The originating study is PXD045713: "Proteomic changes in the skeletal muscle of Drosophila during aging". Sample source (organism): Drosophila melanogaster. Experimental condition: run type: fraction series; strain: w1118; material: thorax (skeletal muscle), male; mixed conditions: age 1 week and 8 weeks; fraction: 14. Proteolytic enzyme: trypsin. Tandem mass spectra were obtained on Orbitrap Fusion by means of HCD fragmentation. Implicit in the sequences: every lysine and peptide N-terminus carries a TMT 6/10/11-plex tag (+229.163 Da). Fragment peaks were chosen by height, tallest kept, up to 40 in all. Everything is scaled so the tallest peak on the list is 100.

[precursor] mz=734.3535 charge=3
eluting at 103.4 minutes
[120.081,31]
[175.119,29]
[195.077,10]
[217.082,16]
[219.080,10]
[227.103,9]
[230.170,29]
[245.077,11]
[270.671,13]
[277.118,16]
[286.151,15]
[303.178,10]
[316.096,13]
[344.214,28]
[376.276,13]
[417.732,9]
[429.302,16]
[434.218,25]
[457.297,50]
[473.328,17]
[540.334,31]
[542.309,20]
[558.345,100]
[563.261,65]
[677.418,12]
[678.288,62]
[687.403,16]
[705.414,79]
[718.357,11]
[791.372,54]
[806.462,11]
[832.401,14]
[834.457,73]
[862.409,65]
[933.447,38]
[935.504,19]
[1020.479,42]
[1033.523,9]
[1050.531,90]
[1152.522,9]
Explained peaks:
- 120.081: immonium F
- 175.119: y1
- 217.082: internal TD
- 219.080: internal MS
- 230.170: whole tag
- 245.077: internal DE
- 277.118: internal FE
- 286.151: y2-NH3
- 303.178: y2
- 344.214: b1
- 429.302: a2
- 434.218: y3
- 457.297: b2
- 540.334: b3-H2O
- 558.345: b3
- 563.261: y4
- 677.418: a4
- 678.288: y5
- 687.403: b4-H2O
- 705.414: b4
- 791.372: y6
- 806.462: a5
- 834.457: b5
- 862.409: y7
- 933.447: y8
- 935.504: b6
- 1020.479: y9
- 1050.531: b7
Rank 1: NITFETDMSAALDEMQR (prob. 99%)
Modified residues: only the fixed ones
Elemental formula: C89[13C]4H150N23[15N]O33S2
Theoretical neutral mass: 2200.0343 Da
Bond coverage: 16 of 16
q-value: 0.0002
From protein: Ryanodine receptor (RyR, Q24498)
Protein's organism: Drosophila melanogaster
Neutral mass: 2200.039 Da